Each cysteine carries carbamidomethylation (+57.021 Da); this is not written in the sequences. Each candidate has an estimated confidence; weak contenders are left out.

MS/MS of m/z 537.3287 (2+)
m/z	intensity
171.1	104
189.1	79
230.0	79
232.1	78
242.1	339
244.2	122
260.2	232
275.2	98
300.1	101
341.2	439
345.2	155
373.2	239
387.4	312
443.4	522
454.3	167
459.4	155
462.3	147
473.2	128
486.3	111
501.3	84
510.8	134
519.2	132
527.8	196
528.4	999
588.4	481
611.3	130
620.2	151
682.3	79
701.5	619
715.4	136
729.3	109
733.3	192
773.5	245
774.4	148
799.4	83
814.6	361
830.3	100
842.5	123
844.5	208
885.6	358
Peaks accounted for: 528.4: precursor-H2O++, 701.5: y6, 443.4: y8++, 588.4: y5, 814.6: y7, 885.6: y8, 242.1: b3-H2O, 373.2: b4, 260.2: b3, 345.2: a4, 459.4: y4, 486.3: b5, 171.1: b2-H2O, 275.2: y2, 799.4: b8, 189.1: b2, 232.1: a3
Hits:
#1 STALIEALKK | 99%
Elemental formula: C48H88N12O15
Precursor error: -5.9 ppm
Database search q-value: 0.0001
Source protein: DJ-1/PfpI domain-containing protein (AB1Y20_009206, A0AB34K010)
Location: 316-325
Order not shown by the fragments: S1-T2, A7-L8

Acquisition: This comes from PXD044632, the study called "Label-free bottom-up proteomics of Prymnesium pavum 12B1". Sample: Prymnesium parvum. Conditions of this sample: strain: 12B1; material: lyophilized cell pellet; extract: tryptic peptides (urea/SDS lysate). Enzymatic digestion was performed using trypsin. Recorded with CID fragmentation (instrument: Orbitrap Fusion). The fragment scans are low resolution (about ±0.5 m/z).